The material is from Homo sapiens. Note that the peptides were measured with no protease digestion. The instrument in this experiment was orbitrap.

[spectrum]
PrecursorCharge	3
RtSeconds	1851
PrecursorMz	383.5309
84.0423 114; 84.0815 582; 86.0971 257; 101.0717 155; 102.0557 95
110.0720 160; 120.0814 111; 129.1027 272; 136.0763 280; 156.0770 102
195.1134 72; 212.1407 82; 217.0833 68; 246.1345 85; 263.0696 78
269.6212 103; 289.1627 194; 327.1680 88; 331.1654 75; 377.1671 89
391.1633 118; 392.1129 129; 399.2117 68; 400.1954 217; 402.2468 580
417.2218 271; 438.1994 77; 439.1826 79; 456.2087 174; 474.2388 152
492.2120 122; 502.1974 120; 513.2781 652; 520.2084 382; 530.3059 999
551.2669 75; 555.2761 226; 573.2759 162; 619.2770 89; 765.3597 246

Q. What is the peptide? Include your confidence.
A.
* KM[+15.9949]DEVQNRI - 0.99

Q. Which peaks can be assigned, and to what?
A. [(530.3059, "y(4)"), (513.2781, "y(4)-NH3"), (84.0815, "imm. K-NH3"), (402.2468, "y(3)"), (520.2084, "b(4)"), (86.0971, "imm. L/I"), (555.2761, "b(5)-CH4SO"), (456.2087, "b(4)-CH4SO"), (101.0717, "imm. Q"), (392.1129, "int M[+15.9949]DE"), (492.2120, "a(4)"), (502.1974, "b(4)-H2O"), (391.1633, "b(3)"), (102.0557, "imm. E"), (619.2770, "b(5)"), (327.1680, "b(3)-CH4SO"), (212.1407, "b(2)-CH4SO"), (399.2117, "int QNR")]

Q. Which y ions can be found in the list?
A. y3 and y4.

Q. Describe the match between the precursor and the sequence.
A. Theoretical m/z = 383.5291, thus error = +4.6 ppm.

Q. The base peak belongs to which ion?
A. m/z 530.3059 is identified as y(4), representing the last 4 residues (QNRI), charge 1+.